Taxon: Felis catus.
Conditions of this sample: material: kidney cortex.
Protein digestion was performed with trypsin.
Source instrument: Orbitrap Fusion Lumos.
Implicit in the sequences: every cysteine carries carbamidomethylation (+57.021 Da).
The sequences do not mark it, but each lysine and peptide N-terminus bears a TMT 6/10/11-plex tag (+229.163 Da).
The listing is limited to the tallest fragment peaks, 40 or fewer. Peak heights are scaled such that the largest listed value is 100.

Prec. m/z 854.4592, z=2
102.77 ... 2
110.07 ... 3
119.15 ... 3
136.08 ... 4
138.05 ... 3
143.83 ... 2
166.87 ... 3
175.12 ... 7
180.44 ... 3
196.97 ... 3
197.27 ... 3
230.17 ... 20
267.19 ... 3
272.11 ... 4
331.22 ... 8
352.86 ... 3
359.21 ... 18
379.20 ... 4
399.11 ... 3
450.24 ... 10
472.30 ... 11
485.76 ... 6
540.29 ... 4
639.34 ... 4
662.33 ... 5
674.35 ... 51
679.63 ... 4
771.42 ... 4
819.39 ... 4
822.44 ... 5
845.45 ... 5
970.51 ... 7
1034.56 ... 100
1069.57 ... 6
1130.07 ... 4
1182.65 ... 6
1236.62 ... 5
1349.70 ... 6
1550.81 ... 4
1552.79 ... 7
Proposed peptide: ELSDPAGAVIYTSR (0.99)
Mods: only the fixed ones | Elemental formula: C72[13C]4H123N18[15N]O25 | Calculated monoisotopic mass: 1706.9042 Da | Mass error: -0.2 ppm | Intensity explained: 72% | Backbone bonds with an ion: 7 of 13
Ions assigned: immonium Y = 136.08, y1 = 175.12, whole tag = 230.17, a1 = 331.22, b1 = 359.21, b2 = 472.30, y5 = 639.34, b4 = 674.35, precursor-H2O^2 = 845.45, b8 = 970.51, y10 = 1034.56, b9 = 1069.57, b10 = 1182.65, y12 = 1236.62, y13 = 1349.70